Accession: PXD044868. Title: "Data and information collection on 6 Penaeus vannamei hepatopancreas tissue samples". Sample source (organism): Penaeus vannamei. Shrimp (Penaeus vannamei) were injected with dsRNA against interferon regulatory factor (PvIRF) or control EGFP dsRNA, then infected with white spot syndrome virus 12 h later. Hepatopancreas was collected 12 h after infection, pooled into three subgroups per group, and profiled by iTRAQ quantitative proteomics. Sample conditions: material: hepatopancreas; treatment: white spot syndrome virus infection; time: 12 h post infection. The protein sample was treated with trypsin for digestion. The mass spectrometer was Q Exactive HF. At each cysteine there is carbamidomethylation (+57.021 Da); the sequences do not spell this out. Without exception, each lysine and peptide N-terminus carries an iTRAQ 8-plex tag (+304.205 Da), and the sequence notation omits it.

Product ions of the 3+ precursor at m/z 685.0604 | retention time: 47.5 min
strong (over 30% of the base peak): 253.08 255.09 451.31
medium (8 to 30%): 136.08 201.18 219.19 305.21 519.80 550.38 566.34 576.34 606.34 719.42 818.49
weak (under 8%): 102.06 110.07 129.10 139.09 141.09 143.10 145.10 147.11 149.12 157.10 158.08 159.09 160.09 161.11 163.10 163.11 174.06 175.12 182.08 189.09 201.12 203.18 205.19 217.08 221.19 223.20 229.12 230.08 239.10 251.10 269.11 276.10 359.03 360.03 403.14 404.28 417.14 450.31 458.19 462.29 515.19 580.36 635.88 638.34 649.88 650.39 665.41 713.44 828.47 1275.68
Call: SVDIVLDNDLVDK
Confidence in the match: 99%
Also possible: none
Mods: only the fixed ones
Theoretical neutral mass: 2052.1564 Da
Precursor mass error: +1.4 ppm
Cleavages seen: 7 of 12
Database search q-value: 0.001
Protein's organism: Penaeus vannamei
Order not shown by the fragments: S1-D3, L6-D9
Explained peaks: y1 +K = 451.31, y2 +D = 566.34, y3 +V = 665.41, b3 +SVD = 606.34, b4 +I = 719.42, b5 +V = 818.49, b9 = 1275.68, internal LDND = 458.19